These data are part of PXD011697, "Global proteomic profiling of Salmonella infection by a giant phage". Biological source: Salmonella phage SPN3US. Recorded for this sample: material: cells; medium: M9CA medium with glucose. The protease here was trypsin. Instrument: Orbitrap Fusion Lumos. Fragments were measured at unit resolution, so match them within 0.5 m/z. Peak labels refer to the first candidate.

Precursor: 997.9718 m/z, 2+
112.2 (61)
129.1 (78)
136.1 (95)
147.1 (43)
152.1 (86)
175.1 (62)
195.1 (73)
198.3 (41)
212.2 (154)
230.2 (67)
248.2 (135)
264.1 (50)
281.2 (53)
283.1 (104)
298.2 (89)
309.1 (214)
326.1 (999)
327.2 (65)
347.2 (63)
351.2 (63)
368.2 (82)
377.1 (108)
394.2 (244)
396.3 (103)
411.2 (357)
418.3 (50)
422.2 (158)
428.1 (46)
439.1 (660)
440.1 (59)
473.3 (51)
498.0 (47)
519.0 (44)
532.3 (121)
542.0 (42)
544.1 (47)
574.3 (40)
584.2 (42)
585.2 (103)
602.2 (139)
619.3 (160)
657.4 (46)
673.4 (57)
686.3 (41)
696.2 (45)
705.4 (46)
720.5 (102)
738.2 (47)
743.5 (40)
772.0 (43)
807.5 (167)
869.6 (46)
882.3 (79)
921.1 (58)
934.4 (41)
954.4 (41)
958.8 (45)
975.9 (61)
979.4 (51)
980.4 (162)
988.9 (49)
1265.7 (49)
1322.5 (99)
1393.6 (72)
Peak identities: 147.1 (y1); 248.2 (y2); 347.2 (y3); 418.3 (y4); 532.3 (y5); 619.3 (y6); 720.5 (y7); 807.5 (y8); 1265.7 (y12); 1322.5 (y13); 1393.6 (y14); 921.1 (y18++); 212.2 (b2); 326.1 (b3); 439.1 (b4); 602.2 (b5); 673.4 (b6); 129.1 (y1-H2O); 230.2 (y2-H2O); 195.1 (b2-NH3); 309.1 (b3-NH3); 422.2 (b4-NH3); 584.2 (b5-H2O); 585.2 (b5-NH3); 298.2 (a3); 411.2 (a4); 574.3 (a5); 136.1 (imm Y); 440.1 (b4 M+1)
Hits:
#1 (+26.02)-QGNIYAGDTQNSTSNAVTK	0.90
Theoretical neutral mass: 1993.9341 Da; Explained intensity: 66%; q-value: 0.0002; Observed mass: 1993.929 Da; Residues whose order the peaks leave open: D8-N11